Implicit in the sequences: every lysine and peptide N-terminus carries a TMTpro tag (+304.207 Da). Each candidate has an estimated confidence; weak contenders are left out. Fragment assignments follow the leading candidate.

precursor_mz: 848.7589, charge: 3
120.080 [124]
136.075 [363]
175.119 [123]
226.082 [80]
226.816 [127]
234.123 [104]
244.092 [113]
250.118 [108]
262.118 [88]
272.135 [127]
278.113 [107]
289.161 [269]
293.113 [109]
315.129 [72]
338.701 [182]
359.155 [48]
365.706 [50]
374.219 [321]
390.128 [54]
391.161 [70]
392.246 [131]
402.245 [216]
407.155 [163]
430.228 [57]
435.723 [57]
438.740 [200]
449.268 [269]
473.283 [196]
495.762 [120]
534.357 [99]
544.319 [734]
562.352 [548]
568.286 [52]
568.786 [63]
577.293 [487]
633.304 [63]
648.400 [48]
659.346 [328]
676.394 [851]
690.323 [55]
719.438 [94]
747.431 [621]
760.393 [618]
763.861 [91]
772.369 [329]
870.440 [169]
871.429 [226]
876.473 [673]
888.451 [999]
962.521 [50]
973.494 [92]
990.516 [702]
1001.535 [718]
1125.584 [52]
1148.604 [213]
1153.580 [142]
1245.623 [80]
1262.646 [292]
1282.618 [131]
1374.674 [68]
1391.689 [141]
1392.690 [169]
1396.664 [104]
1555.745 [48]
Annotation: 175.119: y1, 289.161: y2, 402.245: y3, 473.283: y4, 544.319: y5, 659.346: y6, 760.393: y7, 888.451: y8, 1001.535: y9, 1148.604: y10, 1262.646: y11, 1391.689: y12, 392.246: b1, 449.268: b2, 562.352: b3, 676.394: b4, 747.431: b5, 876.473: b6, 990.516: b7, 1153.580: b8, 1282.618: b9, 1396.664: b10, 272.135: y2-17, 870.440: y8-18, 871.429: y8-17, 435.723: y8-18^2, 1245.623: y11-17, 1374.674: y12-17, 973.494: b7-17, 534.357: a3, 648.400: a4, 719.438: a5, 962.521: a7, 1125.584: a8, 226.082: internal EN-18, 234.123: internal NF-28, 244.092: internal EN, 250.118: internal NY-28, 262.118: internal NF, 278.113: internal NY, 293.113: internal YE, 315.129: internal NAE, 359.155: internal TDAA, 391.161: internal ENF, 407.155: internal ENY, 120.080: immonium F, 136.075: immonium Y, 1392.690: y12 iso1
Suggested sequence: SGLNAENYENFIQTDAAINR
Match probability: 0.99
Lower-ranked matches: none close
Modifications: only the fixed ones; Elemental formula: C103[13C]7H171N29[15N]2O38; Error: -1.1 ppm; Backbone bonds with an ion: 19 of 19; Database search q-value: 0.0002; Observed mass: 2543.255 Da

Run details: Enzymatic digestion was performed using trypsin. Acquired on Orbitrap Fusion Lumos.